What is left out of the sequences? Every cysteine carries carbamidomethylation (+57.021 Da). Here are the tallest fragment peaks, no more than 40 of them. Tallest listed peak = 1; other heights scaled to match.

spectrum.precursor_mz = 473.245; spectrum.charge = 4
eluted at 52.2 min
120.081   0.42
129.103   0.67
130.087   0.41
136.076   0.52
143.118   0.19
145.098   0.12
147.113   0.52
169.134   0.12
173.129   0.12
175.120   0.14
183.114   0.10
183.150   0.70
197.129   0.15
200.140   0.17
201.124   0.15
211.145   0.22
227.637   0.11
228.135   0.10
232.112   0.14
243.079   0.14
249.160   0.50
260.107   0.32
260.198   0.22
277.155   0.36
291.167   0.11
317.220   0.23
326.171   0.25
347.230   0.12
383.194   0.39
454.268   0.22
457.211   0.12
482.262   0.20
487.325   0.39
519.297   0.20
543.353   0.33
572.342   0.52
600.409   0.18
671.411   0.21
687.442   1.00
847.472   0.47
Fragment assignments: 129.103 y1-H2O; 130.087 y1-NH3; 147.113 y1; 183.150 a2; 211.145 b2; 228.135 int GVA; 260.107 int GMA; 260.198 y2; 326.171 b3; 383.194 b4; 454.268 a5; 482.262 b5; 519.297 y5
Possible peptides:
1) PIDGVAGSGEHTHIGMALK: 0.90
Modifications: none | Elemental formula: C81H132N24O26S | Calculated mass: 1888.9465 Da | Cleavages seen: 7 of 18 | Precursor neutral mass: 1888.951 Da

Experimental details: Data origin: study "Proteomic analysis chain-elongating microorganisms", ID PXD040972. enzyme=trypsin. Tandem mass spectra were obtained on Q Exactive by means of HCD fragmentation.